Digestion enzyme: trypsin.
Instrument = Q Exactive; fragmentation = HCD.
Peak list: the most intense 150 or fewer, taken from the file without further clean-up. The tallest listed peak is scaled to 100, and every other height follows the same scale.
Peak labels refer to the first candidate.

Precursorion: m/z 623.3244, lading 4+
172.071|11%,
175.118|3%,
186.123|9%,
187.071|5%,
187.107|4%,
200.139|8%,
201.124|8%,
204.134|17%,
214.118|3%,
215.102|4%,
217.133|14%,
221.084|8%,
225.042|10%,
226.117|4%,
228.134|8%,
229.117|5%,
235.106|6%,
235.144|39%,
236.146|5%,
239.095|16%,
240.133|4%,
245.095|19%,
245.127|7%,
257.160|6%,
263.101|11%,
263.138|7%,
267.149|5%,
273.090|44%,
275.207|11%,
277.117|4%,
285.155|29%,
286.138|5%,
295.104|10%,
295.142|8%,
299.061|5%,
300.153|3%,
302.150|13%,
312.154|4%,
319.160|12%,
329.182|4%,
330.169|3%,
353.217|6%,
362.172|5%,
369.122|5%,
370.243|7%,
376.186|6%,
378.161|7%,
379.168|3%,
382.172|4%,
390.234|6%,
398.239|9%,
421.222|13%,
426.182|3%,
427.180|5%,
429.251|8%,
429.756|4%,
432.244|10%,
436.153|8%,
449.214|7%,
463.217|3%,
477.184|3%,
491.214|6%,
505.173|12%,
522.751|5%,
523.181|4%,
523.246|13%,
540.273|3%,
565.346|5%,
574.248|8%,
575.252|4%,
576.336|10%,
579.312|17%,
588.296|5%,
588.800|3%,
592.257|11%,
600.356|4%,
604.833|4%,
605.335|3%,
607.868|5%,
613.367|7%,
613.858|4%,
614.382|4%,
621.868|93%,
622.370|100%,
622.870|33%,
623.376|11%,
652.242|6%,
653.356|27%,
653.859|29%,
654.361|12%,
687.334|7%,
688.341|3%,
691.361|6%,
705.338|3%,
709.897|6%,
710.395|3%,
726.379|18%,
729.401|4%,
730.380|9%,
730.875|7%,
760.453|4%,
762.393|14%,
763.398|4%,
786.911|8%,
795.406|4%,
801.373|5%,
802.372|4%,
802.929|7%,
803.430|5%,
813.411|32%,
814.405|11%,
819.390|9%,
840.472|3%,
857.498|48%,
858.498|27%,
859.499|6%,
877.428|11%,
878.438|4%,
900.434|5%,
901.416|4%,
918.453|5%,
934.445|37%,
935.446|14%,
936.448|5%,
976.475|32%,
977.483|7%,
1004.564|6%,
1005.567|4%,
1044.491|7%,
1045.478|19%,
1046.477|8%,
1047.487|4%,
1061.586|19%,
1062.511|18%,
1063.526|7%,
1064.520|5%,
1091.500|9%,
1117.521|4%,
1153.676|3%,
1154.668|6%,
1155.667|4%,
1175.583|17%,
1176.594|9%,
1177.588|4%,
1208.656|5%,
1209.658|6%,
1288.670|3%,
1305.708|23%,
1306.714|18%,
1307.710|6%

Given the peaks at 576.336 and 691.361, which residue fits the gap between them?
The spacing comes out at 115.025. That corresponds to aspartate (D), residue mass 115.027.

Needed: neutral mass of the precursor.
2489.268 Da, where the mass equals 4 times (m/z − 1.00728).

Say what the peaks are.
275.207 y2 +KK
390.234 y3 +D
576.336 y5 +SV
691.361 y6 +D
762.393 y7 +A
877.428 y8 +N[Deamidated]
934.445 y9 +G
312.154 y9+++
1062.511 y10 +Q
1175.583 y11 +I
588.296 y11++
1288.670 y12 +I
730.380 y14++ +GN
786.911 y15++ +L
263.101 b2 +FD
362.172 b3 +V
491.214 b4 +E
592.257 b5 +T
705.338 b6 +I
819.390 b7 +N
918.453 b8 +V
187.107 y3-NH3++
1044.491 y10-H2O
1045.478 y10-NH3
522.751 y10-H2O++
523.246 y10-NH3++
245.095 b2-H2O
574.248 b5-H2O
687.334 b6-H2O
801.373 b7-H2O
900.434 b8-H2O
901.416 b8-NH3
235.106 a2
463.217 a4
285.155 internal LGN
329.182 internal TIN
398.239 internal LGNI
575.252 b5-H2O isotope
588.800 y11++ isotope
688.341 b6-H2O isotope
730.875 y14++ isotope
763.398 y7 isotope
802.372 b7-H2O isotope
878.438 y8 isotope
935.446 y9 isotope
936.448 y9 2nd isotope
1046.477 y10-NH3 isotope
1047.487 y10-NH3 2nd isotope
1176.594 y11 isotope
1177.588 y11 2nd isotope

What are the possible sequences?
FDVETINVLGNIIQGN[Deamidated]ADSVDKK
Confidence: 0.98

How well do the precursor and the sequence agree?
The calculated m/z equals 623.3235; accordingly, the error equals +1.4 ppm.

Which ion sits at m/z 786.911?
m/z 786.911, ion y15++, the last 15 residues (LGNIIQGNADSVDKK), charge 2+.

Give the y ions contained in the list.
y2, y3, y5, y6, y7, y8, y9, y10, y11, y12, y14 and y15.

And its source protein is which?
Larval serum protein 2 (Lsp2, Q24388), residues 345 to 367.